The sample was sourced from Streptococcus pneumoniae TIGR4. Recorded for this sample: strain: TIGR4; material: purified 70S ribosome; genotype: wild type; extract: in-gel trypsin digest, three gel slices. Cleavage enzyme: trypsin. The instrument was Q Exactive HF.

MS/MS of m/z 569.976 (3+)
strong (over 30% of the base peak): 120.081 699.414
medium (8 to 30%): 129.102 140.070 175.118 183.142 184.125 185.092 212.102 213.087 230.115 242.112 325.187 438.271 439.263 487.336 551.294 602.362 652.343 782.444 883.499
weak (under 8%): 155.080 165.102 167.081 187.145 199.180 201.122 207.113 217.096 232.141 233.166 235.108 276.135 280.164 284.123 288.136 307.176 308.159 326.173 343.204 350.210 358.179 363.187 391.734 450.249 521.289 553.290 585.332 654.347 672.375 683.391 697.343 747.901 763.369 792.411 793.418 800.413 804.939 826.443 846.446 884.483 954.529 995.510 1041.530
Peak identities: 175.118 -> y1 +R | 487.336 -> y4 +AIK | 602.362 -> y5 +D | 699.414 -> y6 +P | 350.210 -> y6^2+ | 846.446 -> y7 +M(+15.99) | 553.290 -> y10^2+ +SAT | 230.115 -> b2 +QT | 343.204 -> b3 +L | 883.499 -> y8-64 | 521.289 -> y10-64^2+ | 212.102 -> b2-18 | 213.087 -> b2-17 | 325.187 -> b3-18 | 326.173 -> b3-17 | 438.271 -> b4-18 | 439.263 -> b4-17 | 585.332 -> b5-18 | 672.375 -> b6-18 | 207.113 -> int(FS-28) | 217.096 -> int(FS-18) | 235.108 -> int(FS) | 284.123 -> int(PDA) | 120.081 -> immonium F
Best match: QTLLFSATM(+15.99)PDAIKR
ID confidence: confident
Elemental formula: C75H126N20O23S
Matched intensity: 56%
Backbone bonds with an ion: 8 of 14
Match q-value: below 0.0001
Observed mass: 1706.906 Da
Stretches of unproven order: Q1-T2, L4-F5, S6-T8, A12-K14